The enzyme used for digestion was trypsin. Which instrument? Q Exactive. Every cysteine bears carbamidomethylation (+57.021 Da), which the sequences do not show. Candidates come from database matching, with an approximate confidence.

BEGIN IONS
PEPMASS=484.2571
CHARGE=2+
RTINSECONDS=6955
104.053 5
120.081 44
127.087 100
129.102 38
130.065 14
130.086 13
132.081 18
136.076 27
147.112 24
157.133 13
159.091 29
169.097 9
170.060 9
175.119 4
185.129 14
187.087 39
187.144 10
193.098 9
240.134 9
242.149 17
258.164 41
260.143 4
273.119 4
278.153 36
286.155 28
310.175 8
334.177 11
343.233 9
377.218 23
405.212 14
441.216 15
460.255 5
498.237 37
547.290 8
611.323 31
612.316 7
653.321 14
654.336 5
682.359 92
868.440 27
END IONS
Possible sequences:
1. VWALGYMK (prob. 99%)
Modifications: none
Formula: C47H70N10O10S
Monoisotopic mass: 966.4997 Da
Precursor mass error: -0.1 ppm
Backbone bonds with an ion: 7 of 7
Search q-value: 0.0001
Residues whose order the peaks leave open: none
Labelled peaks:
| m/z | ion |
|---|---|
| 104.053 | imm. M |
| 129.102 | y1-H2O |
| 130.086 | y1-NH3 |
| 136.076 | imm. Y |
| 147.112 | y1 |
| 157.133 | AL-CO internal |
| 159.091 | imm. W |
| 185.129 | AL internal |
| 242.149 | ALG internal |
| 260.143 | y2-H2O |
| 278.153 | y2 |
| 286.155 | b2 |
| 334.177 | LGY internal |
| 405.212 | ALGY internal |
| 441.216 | y3 |
| 498.237 | y4 |
| 611.323 | y5 |
| 682.359 | y6 |
| 868.440 | y7 |